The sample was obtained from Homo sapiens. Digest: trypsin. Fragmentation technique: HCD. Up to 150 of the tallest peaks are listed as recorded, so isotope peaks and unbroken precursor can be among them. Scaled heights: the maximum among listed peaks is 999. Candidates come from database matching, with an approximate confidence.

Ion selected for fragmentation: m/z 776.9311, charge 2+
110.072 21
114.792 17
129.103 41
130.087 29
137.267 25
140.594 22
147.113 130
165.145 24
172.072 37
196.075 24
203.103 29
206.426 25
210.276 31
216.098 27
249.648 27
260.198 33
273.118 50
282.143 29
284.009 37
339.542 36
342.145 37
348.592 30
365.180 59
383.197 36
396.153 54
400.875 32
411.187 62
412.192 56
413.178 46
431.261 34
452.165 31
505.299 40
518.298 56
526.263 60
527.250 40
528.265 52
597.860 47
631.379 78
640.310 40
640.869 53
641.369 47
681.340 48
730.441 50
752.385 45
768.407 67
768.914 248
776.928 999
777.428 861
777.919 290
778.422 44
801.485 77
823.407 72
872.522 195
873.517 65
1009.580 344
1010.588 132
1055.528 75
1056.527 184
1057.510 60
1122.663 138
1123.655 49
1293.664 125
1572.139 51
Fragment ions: 147.113: y1+ | 260.198: y2+ | 431.261: y4+ | 518.298: y5+ | 631.379: y6+ | 730.441: y7+ | 801.485: y8+ | 872.522: y9+ | 1009.580: y10+ | 505.299: y10++ | 1122.663: y11+ | 640.869: y13++ | 172.072: b2+ | 273.118: b3+ | 681.340: b7+ | 823.407: b9+ | 1293.664: b14+ | 129.103: y1-H2O+ | 130.087: y1-NH3+ | 342.145: b4-H2O+ | 413.178: b5-H2O+ | 526.263: b6-H2O+ | 527.250: b6-NH3+ | 768.407: precursor-NH3++ | 776.928: precursor++ | 110.072: H immonium | 641.369: y13++ isotope | 777.428: precursor++ isotope | 1010.588: y10+ isotope
Leading candidate: NGTSALHAAVLSGNIK 99%
PTMs: none | Formula: C66H113N21O22 | Calculated monoisotopic mass: 1551.8369 Da | Precursor mass error: +6.9 ppm | Share of listed intensity explained: 67% | Protein: Ankyrin repeat domain-containing protein 29 (ANKRD29, Q8N6D5) | Residues: 242-257